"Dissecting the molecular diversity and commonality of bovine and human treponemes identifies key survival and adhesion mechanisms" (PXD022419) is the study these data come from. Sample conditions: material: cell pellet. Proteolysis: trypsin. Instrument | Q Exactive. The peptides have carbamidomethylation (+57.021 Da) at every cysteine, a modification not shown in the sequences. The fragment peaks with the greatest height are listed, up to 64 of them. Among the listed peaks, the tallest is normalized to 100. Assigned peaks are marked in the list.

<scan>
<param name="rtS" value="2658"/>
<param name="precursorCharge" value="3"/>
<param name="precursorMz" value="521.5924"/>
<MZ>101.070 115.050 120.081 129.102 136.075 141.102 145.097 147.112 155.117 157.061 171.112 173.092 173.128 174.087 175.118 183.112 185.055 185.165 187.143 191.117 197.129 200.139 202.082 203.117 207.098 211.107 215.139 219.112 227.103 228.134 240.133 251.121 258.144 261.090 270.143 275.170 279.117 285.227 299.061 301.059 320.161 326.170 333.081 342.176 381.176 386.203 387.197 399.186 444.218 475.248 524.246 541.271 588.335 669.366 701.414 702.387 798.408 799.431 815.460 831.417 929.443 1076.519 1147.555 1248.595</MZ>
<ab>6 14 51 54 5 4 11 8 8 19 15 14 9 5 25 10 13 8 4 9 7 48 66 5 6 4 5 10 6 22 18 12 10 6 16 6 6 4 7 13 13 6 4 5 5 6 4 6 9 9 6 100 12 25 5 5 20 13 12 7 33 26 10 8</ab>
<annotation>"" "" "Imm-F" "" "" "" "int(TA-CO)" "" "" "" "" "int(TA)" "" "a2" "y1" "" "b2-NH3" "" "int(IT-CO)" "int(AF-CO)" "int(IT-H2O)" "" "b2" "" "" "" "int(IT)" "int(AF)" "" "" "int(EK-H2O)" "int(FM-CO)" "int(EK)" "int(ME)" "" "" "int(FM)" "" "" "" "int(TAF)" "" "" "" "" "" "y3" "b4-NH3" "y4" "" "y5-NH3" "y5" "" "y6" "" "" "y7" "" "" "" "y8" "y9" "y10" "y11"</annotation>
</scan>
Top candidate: SNITAFMEKPGPDR
Confidence: 0.99
Chemical formula: C67H107N19O22S
Calculated monoisotopic mass: 1561.7559 Da
Precursor error: -0.3 ppm
Matched intensity: 58%
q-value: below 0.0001
Measured neutral mass: 1561.755 Da
Stretches of unproven order: S1-N2, P12-D13
Probable second peptide in the scan: NLNILAEQK, charge 2, m/z 521.80; its peaks: y1 147.112, b2 228.134, y2 275.170, b3 342.176, y4 475.248, y5 588.335, y6 701.414, y7 815.460